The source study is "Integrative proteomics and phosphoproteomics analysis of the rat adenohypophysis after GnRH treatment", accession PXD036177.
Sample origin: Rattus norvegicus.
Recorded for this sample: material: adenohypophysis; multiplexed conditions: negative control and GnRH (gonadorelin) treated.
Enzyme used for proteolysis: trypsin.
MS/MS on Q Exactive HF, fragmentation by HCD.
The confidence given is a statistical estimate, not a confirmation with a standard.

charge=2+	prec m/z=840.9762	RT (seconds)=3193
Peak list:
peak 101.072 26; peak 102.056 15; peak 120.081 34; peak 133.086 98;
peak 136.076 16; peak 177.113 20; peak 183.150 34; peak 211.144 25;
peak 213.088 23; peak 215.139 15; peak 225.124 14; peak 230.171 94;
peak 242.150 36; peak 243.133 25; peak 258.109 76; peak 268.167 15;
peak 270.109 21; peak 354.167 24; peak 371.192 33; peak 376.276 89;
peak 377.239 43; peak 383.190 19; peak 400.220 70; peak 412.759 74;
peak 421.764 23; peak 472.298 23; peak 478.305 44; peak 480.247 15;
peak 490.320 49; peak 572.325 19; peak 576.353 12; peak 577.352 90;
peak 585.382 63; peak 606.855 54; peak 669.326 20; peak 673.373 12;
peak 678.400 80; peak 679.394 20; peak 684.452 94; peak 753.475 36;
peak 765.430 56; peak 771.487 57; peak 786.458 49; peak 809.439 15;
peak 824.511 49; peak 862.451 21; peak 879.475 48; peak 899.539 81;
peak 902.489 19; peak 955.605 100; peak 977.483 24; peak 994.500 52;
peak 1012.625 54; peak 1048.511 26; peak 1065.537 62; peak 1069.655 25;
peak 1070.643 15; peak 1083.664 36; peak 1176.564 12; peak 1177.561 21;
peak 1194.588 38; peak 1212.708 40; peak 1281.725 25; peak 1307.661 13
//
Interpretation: [TMT6plex]-LNDTLLLGPDPLGN
Reliability: moderate, 80%
Not ruled out: none close
Observed mass: 1679.938 Da
Explained peaks:
230.171	tag ion
383.190	y4-NH3
400.220	y4
572.325	b3
669.326	y7
673.373	b4
786.458	b5
899.539	b6
1012.625	b7
1069.655	b8
1281.725	b10